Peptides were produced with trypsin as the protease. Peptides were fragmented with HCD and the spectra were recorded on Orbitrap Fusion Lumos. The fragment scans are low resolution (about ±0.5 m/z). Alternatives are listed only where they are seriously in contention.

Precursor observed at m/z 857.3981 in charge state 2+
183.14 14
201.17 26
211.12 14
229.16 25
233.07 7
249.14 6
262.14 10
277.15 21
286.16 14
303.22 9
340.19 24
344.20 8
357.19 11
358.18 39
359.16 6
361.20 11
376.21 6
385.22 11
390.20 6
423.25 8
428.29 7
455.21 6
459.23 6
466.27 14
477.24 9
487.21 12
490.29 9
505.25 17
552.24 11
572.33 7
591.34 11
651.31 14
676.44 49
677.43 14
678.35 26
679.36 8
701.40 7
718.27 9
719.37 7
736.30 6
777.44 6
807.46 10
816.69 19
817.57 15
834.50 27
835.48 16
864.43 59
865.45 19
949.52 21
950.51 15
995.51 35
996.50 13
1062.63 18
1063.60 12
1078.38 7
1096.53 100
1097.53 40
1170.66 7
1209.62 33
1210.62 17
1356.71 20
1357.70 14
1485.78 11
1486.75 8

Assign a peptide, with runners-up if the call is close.
EVEFITMGESTEVDK (99%)

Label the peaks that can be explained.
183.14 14 unknown
201.17 26 a2
211.12 14 b2-18
229.16 25 b2
233.07 7 unknown
249.14 6 unknown
262.14 10 y2
277.15 21 unknown
286.16 14 unknown
303.22 9 unknown
340.19 24 b3-18
344.20 8 y3-17
357.19 11 unknown
358.18 39 b3
359.16 6 b3+i
361.20 11 y3
376.21 6 unknown
385.22 11 unknown
390.20 6 unknown
423.25 8 unknown
428.29 7 unknown
455.21 6 unknown
459.23 6 unknown
466.27 14 unknown
477.24 9 a4
487.21 12 b4-18
490.29 9 y4
505.25 17 b4
552.24 11 unknown
572.33 7 unknown
591.34 11 y5
651.31 14 unknown
676.44 49 unknown
677.43 14 unknown
678.35 26 y6
679.36 8 y6+i
701.40 7 b6-18
718.27 9 unknown
719.37 7 b6
736.30 6 unknown
777.44 6 unknown
807.46 10 y7
816.69 19 unknown
817.57 15 unknown
834.50 27 unknown
835.48 16 unknown
864.43 59 y8
865.45 19 y8+i
949.52 21 unknown
950.51 15 unknown
995.51 35 y9
996.50 13 y9+i
1062.63 18 unknown
1063.60 12 unknown
1078.38 7 y10-18
1096.53 100 y10
1097.53 40 y10+i
1170.66 7 unknown
1209.62 33 y11
1210.62 17 y11+i
1356.71 20 y12
1357.70 14 y12+i
1485.78 11 y13
1486.75 8 y13+i